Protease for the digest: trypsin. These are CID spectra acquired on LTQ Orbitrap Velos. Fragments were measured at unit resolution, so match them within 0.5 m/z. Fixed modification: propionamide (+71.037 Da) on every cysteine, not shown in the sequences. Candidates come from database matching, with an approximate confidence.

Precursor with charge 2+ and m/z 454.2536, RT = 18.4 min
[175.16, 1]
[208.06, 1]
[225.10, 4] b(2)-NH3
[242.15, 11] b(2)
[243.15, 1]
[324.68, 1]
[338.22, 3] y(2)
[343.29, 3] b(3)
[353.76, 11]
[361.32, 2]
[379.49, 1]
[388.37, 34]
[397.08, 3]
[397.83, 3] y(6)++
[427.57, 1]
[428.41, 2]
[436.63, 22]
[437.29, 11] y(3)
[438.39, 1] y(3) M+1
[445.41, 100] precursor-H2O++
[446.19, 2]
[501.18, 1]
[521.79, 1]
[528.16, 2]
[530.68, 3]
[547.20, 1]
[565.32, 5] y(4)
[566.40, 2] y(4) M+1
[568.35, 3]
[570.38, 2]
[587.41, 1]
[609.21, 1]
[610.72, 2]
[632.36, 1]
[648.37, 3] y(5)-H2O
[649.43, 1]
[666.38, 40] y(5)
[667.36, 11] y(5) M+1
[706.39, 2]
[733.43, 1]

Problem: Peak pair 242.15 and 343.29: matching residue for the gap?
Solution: Spacing 101.14 -> threonine (T), residue mass 101.05.

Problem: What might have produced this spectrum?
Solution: LQTQVYR 99%

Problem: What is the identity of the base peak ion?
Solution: The ion precursor-H2O++ gives the peak at m/z 445.41; it corresponds to the whole peptide after loss of water.

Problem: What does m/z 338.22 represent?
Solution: For m/z 338.22, the assignment is y(2): the last 2 residues (YR), charge 1+.